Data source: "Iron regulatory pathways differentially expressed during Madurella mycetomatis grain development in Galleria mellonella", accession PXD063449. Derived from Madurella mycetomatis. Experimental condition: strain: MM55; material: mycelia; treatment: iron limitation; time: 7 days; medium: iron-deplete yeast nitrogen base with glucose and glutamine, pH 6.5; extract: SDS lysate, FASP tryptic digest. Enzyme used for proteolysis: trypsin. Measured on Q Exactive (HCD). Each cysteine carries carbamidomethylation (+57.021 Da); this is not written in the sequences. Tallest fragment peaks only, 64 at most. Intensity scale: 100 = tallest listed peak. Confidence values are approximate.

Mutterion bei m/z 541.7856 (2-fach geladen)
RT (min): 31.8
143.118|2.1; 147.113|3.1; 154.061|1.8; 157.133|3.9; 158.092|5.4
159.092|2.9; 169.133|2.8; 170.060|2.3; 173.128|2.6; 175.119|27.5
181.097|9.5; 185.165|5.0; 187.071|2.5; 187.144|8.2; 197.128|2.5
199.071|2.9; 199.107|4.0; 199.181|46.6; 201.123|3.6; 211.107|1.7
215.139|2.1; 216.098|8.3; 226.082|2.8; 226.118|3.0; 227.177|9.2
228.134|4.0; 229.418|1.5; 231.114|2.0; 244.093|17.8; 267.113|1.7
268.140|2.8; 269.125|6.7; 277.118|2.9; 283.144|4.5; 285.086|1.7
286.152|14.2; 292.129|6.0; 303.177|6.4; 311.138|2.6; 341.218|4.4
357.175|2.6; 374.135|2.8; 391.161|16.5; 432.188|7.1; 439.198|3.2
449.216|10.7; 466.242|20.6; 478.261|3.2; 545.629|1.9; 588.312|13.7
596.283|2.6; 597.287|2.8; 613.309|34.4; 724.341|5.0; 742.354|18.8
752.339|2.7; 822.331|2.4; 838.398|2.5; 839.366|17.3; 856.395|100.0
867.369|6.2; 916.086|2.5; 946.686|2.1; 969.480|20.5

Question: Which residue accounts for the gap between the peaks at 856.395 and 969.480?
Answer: Observed 113.085, residue mass 113.084, matched to leucine or isoleucine (L/I).

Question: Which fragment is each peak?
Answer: 158.092: y_1-NH3 | 175.119: y_1 | 199.181: a_2 | 216.098: internal-NE-CO | 226.082: internal-NE-H2O | 227.177: b_2 | 228.134: internal-IN | 244.093: internal-NE | 277.118: internal-EF | 283.144: internal-FY-CO | 286.152: y_2-NH3 | 292.129: internal-YQ | 303.177: y_2 | 311.138: internal-FY | 341.218: b_3 | 357.175: internal-INE | 391.161: internal-NEF | 439.198: internal-FYQ | 449.216: y_3-NH3 | 466.242: y_3 | 596.283: y_4-NH3 | 613.309: y_4 | 724.341: y_5-H2O | 742.354: y_5 | 839.366: y_6-NH3 | 856.395: y_6 | 969.480: y_7

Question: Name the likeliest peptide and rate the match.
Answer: IINEFYQR
Conf.: 99%

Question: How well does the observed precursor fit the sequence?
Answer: Theory gives m/z 541.7851; the error is then +0.9 ppm.

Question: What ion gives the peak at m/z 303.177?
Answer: m/z 303.177 is labelled y_2, which refers to the last 2 residues (QR), charge 1+.

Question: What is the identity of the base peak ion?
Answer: Ion: y_6. m/z: 856.395. Corresponds to the last 6 residues (NEFYQR), charge 1+.